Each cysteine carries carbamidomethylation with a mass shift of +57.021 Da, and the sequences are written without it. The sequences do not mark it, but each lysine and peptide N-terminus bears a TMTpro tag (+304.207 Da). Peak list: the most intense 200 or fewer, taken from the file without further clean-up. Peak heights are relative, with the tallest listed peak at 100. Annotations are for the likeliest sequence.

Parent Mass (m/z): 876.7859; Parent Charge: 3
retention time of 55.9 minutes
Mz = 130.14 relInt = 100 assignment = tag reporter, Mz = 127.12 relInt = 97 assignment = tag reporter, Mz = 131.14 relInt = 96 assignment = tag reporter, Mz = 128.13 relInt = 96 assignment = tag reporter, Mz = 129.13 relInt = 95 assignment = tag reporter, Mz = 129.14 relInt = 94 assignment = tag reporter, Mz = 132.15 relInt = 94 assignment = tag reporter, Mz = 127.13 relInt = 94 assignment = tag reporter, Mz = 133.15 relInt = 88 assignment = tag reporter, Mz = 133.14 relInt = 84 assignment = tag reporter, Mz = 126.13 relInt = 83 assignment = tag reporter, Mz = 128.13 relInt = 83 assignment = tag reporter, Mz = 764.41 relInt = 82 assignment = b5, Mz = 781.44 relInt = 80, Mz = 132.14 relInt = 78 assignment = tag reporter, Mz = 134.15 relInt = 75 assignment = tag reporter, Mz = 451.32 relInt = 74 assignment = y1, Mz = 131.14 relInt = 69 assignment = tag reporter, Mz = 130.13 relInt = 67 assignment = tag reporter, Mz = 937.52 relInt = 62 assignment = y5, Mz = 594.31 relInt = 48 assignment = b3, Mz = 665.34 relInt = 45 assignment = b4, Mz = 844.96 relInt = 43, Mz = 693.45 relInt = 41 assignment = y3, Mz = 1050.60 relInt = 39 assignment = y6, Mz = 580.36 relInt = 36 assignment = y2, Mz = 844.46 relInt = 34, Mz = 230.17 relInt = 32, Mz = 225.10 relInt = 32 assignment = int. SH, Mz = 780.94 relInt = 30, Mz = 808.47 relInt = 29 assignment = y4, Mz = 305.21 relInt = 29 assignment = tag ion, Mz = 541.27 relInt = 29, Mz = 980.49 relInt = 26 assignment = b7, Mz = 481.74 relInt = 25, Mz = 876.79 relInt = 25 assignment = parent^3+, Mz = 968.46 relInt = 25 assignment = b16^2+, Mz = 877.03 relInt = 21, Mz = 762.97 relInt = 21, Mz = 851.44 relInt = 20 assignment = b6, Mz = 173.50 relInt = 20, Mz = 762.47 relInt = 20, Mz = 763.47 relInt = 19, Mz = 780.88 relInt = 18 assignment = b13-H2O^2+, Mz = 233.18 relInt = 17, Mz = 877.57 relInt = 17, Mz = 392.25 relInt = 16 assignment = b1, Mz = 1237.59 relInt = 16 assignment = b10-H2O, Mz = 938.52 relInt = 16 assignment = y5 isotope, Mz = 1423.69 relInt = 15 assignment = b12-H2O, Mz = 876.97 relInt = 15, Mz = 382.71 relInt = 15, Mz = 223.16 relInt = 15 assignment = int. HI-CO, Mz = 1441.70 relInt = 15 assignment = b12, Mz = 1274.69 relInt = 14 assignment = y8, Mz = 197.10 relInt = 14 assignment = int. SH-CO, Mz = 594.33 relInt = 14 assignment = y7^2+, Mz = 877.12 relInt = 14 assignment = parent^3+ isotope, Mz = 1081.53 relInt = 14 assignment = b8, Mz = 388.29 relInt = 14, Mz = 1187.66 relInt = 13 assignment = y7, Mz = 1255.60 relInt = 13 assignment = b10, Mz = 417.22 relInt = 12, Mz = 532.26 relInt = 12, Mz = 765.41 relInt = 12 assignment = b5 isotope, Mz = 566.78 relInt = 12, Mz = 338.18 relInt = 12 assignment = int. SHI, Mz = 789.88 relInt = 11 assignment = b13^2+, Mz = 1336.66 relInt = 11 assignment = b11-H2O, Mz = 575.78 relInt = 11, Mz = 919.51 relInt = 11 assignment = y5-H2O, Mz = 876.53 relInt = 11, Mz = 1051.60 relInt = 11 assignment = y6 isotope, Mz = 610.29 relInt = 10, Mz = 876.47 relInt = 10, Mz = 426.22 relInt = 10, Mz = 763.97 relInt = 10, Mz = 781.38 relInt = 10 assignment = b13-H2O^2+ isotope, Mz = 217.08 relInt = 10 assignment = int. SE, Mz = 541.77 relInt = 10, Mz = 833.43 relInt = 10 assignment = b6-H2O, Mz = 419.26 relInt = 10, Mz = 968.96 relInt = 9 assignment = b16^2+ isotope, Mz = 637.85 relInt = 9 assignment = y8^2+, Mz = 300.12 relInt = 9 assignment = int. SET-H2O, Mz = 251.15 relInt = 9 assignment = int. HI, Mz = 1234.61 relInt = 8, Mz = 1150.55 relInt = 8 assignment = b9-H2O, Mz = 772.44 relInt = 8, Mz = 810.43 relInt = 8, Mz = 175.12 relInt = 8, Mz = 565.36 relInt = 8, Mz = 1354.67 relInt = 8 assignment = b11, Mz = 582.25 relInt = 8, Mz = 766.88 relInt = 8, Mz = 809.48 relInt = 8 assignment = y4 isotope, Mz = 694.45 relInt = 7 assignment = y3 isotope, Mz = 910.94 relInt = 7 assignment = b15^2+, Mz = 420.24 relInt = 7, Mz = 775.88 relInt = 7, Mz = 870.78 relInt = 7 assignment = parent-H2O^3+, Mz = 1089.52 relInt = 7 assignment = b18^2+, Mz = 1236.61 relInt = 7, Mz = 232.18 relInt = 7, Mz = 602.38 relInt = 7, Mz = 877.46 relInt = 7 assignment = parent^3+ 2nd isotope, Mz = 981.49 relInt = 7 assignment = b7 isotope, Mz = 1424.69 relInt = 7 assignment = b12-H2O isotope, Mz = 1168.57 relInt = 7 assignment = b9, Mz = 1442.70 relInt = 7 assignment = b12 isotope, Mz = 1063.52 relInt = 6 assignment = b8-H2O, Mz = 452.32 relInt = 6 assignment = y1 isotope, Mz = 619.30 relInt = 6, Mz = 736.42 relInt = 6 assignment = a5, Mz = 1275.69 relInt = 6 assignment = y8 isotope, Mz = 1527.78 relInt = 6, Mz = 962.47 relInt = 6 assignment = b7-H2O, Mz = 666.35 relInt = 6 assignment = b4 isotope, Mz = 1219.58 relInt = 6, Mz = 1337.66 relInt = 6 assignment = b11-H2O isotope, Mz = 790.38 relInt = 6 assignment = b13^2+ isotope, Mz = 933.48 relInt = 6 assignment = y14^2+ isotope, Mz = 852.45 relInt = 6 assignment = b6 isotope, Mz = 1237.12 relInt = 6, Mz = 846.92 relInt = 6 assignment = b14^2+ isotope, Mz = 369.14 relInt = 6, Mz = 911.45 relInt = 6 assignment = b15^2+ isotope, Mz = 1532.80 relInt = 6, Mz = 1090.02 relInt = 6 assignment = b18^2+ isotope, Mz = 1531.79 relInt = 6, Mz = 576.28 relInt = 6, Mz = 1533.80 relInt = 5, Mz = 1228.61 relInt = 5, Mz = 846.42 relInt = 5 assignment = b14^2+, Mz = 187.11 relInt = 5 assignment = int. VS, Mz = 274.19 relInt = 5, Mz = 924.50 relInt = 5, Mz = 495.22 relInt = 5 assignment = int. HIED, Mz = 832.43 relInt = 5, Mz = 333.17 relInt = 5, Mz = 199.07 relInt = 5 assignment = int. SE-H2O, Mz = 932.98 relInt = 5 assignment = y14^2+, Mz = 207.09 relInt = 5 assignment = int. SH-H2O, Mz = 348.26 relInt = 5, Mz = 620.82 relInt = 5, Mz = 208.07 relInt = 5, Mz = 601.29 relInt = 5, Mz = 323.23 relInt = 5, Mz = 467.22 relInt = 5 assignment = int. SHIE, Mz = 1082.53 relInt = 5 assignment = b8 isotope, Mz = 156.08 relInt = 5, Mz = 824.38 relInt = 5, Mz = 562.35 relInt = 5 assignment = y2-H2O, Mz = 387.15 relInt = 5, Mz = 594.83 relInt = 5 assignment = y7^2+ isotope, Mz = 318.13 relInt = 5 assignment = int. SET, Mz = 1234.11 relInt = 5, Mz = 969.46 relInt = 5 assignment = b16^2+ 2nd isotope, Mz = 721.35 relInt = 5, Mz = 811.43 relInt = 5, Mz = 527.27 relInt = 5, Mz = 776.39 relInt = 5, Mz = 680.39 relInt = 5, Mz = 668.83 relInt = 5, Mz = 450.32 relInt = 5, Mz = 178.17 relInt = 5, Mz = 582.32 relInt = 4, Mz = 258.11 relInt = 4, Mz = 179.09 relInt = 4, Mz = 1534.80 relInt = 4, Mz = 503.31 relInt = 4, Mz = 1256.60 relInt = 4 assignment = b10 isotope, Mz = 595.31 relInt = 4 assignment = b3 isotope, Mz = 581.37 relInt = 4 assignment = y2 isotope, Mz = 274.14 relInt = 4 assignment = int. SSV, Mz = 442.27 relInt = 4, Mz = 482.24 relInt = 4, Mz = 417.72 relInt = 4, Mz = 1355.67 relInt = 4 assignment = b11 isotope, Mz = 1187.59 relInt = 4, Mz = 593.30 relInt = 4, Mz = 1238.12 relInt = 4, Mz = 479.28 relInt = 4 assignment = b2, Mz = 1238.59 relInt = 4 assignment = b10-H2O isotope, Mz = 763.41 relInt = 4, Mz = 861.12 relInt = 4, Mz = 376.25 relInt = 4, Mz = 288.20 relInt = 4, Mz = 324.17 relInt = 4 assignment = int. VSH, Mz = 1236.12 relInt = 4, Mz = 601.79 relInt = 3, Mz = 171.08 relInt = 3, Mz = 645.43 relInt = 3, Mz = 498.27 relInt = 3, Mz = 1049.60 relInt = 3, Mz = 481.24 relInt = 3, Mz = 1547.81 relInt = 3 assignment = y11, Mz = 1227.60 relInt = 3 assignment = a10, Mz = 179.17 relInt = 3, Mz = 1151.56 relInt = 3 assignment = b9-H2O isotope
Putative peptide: SSDAVSETSSVSHIEDLEK
Confidence: 99%
Mods: only the fixed ones
Elemental formula: C98[13C]14H184N24[15N]4O43
Bond coverage: 18 of 18
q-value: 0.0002
Taxon: Rattus norvegicus
Residues the ladder does not order: none

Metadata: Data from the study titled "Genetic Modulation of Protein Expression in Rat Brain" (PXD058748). Sample from Rattus norvegicus. The sample: material: whole brain. Protein cleavage by trypsin. MS instrument: Orbitrap Fusion | fragmentation: HCD.